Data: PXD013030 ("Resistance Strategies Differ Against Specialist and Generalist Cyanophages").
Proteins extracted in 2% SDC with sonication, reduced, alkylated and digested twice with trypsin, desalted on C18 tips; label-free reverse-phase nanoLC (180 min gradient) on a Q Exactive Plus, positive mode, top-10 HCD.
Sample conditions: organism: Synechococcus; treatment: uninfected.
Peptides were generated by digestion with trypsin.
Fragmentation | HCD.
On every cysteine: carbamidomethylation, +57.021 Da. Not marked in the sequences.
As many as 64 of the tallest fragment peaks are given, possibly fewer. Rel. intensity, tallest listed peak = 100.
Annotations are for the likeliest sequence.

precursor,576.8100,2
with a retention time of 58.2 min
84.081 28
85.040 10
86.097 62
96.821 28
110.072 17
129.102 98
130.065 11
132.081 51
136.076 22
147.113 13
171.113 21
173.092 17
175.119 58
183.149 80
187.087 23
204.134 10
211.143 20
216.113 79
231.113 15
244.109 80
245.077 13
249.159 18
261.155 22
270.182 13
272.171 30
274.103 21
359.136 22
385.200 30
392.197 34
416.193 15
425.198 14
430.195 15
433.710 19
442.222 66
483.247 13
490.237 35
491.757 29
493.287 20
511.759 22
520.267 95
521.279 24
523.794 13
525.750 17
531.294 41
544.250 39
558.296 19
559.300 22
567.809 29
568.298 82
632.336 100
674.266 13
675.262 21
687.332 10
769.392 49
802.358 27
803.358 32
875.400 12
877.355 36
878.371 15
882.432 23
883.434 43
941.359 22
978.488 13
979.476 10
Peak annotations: y1 (175.119) | y6 (632.336) | y7 (769.392) | y7^2 (385.200) | y8 (883.434) | y8^2 (442.222) | y9^2 (491.757) | y10^2 (520.267) | b2 (171.113) | b3 (270.182) | b5 (521.279) | y8-NH3^2 (433.710) | y9-NH3^2 (483.247) | y10-NH3^2 (511.759) | a5 (493.287) | precursor-H2O^2 (567.809) | precursor-NH3^2 (568.298) | immonium L/I (86.097) | immonium H (110.072)
Best candidate: IGVNHGSLAER
Assignment confidence: 0.99
Modified residues: none | Chemical formula: C48H81N17O16 | Monoisotopic mass: 1151.6047 Da | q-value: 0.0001 | Residues whose order the peaks leave open: G6-E10